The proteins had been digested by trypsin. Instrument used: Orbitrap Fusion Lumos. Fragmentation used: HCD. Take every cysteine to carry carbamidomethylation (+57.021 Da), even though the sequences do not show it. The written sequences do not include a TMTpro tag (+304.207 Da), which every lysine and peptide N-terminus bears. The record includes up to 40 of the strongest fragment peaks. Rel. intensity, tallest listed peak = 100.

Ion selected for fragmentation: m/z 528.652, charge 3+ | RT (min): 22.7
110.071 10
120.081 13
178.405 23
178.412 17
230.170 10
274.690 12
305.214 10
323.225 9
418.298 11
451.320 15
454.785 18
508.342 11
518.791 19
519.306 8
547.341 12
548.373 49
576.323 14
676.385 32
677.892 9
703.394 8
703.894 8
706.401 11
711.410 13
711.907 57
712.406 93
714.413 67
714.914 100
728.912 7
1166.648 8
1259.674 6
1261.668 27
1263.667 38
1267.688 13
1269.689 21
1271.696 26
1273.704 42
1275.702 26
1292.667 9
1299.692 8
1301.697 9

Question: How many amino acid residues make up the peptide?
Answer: Residue count: 8.

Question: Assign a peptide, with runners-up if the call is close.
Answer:
1) LEEFGRPK: 99%

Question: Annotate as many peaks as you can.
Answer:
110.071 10 unknown
120.081 13 imm. F
178.405 23 unknown
178.412 17 unknown
230.170 10 unknown
274.690 12 y2++
305.214 10 cleaved tag
323.225 9 unknown
418.298 11 b1
451.320 15 y1
454.785 18 y5++
508.342 11 unknown
518.791 19 b6++
519.306 8 y6++
547.341 12 b2
548.373 49 y2
576.323 14 unknown
676.385 32 b3
677.892 9 unknown
703.394 8 unknown
703.894 8 unknown
706.401 11 unknown
711.410 13 unknown
711.907 57 unknown
712.406 93 unknown
714.413 67 unknown
714.914 100 unknown
728.912 7 unknown
1166.648 8 y7
1259.674 6 unknown
1261.668 27 unknown
1263.667 38 unknown
1267.688 13 unknown
1269.689 21 unknown
1271.696 26 unknown
1273.704 42 unknown
1275.702 26 unknown
1292.667 9 unknown
1299.692 8 unknown
1301.697 9 unknown

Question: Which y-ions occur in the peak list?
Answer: y1, y2, y5, y6 and y7.

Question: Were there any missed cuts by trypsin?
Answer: None were missed.